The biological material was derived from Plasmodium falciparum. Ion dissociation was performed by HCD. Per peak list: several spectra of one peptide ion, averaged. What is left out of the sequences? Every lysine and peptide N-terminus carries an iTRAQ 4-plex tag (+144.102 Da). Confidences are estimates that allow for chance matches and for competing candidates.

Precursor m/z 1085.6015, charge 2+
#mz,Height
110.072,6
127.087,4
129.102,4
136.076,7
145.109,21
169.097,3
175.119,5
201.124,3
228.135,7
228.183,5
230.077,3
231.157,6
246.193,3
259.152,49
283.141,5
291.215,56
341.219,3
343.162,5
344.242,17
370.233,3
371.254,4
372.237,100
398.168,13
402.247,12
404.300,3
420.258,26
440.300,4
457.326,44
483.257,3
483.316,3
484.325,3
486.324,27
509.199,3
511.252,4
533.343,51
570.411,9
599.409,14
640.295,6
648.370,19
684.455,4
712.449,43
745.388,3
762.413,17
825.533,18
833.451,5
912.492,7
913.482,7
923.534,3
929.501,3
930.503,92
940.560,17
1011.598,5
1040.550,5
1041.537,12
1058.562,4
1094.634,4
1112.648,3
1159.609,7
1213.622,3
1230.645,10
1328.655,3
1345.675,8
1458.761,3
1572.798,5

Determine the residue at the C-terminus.
Lysine, symbol K.

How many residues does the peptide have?
Number of residues: 17.

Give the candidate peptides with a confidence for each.
NLLINLDATQPANDLEK (confidence 0.99)

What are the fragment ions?
291.215 is y1+, 420.258 is y2+, 533.343 is y3+, 648.370 is y4+, 762.413 is y5+, 833.451 is y6+, 930.503 is y7+, 1058.562 is y8+, 1159.609 is y9+, 1230.645 is y10+, 1345.675 is y11+, 1458.761 is y12+, 1572.798 is y13+, 259.152 is b1+, 372.237 is b2+, 712.449 is b5+, 825.533 is b6+, 940.560 is b7+, 1011.598 is b8+, 1112.648 is b9+, 402.247 is y2-H2O+, 745.388 is y5-NH3+, 912.492 is y7-H2O+, 913.482 is y7-NH3+, 1040.550 is y8-H2O+, 1041.537 is y8-NH3+, 1213.622 is y10-NH3+, 1328.655 is y11-NH3+, 923.534 is b7-NH3+, 1094.634 is b9-H2O+, 231.157 is a1+, 344.242 is a2+, 457.326 is a3+, 684.455 is a5+, 169.097 is internal-PA, 228.135 is internal-IN, 230.077 is internal-ND, 283.141 is internal-PAN, 341.219 is internal-LIN, 343.162 is internal-NLD, 398.168 is internal-PAND, 511.252 is internal-PANDL, 640.295 is internal-PANDLE, 145.109 is cleaved tag

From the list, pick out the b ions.
b1, b2, b5, b6, b7, b8 and b9.

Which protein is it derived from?
Adenylate kinase 1 (AK1, Q8IJV6), residues 218 to 234.

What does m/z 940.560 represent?
At m/z 940.560: b7+, corresponding to the first 7 residues (NLLINLD), charge 1+.

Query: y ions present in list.
y1, y2, y3, y4, y5, y6, y7, y8, y9, y10, y11, y12 and y13.